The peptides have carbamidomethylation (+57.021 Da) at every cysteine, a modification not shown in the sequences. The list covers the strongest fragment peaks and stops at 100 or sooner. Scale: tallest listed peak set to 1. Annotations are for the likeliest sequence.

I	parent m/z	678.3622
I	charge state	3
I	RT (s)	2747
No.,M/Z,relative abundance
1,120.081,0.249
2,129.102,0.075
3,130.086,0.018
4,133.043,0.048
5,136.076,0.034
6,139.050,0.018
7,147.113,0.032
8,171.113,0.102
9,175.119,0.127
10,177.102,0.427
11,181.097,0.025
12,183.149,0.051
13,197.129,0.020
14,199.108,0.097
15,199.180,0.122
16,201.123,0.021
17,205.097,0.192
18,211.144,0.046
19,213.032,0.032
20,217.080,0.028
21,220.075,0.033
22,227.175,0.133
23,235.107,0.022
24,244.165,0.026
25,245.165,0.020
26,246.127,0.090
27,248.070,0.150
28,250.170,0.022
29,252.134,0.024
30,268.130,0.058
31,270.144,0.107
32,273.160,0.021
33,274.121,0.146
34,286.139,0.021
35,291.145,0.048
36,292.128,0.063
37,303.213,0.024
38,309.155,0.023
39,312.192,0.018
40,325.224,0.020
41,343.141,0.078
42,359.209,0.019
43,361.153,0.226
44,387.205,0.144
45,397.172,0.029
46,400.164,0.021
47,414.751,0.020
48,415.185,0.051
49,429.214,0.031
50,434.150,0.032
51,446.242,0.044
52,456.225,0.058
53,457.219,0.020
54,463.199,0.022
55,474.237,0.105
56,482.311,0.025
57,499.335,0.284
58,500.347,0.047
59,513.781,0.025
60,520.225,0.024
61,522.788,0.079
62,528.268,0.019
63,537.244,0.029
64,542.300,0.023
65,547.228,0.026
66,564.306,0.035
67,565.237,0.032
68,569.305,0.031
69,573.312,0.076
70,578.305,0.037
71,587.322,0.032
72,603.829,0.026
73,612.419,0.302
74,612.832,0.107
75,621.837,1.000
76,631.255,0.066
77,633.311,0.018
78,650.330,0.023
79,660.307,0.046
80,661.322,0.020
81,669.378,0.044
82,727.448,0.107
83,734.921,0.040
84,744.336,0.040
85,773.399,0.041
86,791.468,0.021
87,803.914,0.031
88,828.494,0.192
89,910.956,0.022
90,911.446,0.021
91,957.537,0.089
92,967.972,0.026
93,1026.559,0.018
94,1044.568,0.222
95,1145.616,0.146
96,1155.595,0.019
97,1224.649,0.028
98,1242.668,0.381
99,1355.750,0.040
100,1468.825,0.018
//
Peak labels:
m/z 175.119: y1
m/z 303.213: y2
m/z 499.335: y4
m/z 250.170: y4^2
m/z 612.419: y5
m/z 727.448: y6
m/z 828.494: y7
m/z 414.751: y7^2
m/z 957.537: y8
m/z 1044.568: y9
m/z 522.788: y9^2
m/z 1145.616: y10
m/z 573.312: y10^2
m/z 1242.668: y11
m/z 621.837: y11^2
m/z 1355.750: y12
m/z 1468.825: y13
m/z 734.921: y13^2
m/z 791.468: y14^2
m/z 205.097: b2
m/z 292.128: b3
m/z 482.311: y4-NH3
m/z 1026.559: y9-H2O
m/z 513.781: y9-H2O^2
m/z 564.306: y10-H2O^2
m/z 1224.649: y11-H2O
m/z 612.832: y11-H2O^2
m/z 669.378: y12-H2O^2
m/z 274.121: b3-H2O
m/z 434.150: b4-H2O
m/z 547.228: b5-H2O
m/z 773.399: b7-H2O
m/z 177.102: a2
m/z 171.113: int PT-CO
m/z 181.097: int PT-H2O
m/z 183.149: int LP-CO
m/z 197.129: int PV
m/z 199.108: int PT
m/z 199.180: int LL-CO
m/z 211.144: int LP
m/z 217.080: int SE
m/z 220.075: int SC-CO
m/z 227.175: int LL
m/z 235.107: int FS
m/z 248.070: int SC
m/z 268.130: int PTS-H2O
m/z 286.139: int PTS
m/z 312.192: int LPT
m/z 325.224: int PVK
m/z 343.141: int SCL-H2O
m/z 361.153: int SCL
m/z 387.205: int CLL
m/z 415.185: int PTSE
m/z 474.237: int SCLL
m/z 631.255: int PTSETD
m/z 120.081: immonium F
m/z 133.043: immonium C(cam)
Best hit: GFSCLLLPTSETDLPVKR
Est. probability: 0.99
PTMs: only the fixed ones
Monoisotopic mass: 2032.0663 Da
Precursor mass error: -0.8 ppm
Intensity explained: 82%
Precursor neutral mass: 2032.065 Da

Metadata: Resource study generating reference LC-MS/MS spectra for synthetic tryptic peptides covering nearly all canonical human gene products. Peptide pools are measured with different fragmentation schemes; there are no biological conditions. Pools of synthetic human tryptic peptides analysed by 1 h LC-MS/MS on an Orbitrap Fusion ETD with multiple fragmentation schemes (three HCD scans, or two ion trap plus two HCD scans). Recorded for this sample: run type: standard. Acquired with HCD fragmentation. These are synthetic peptides, not a digest.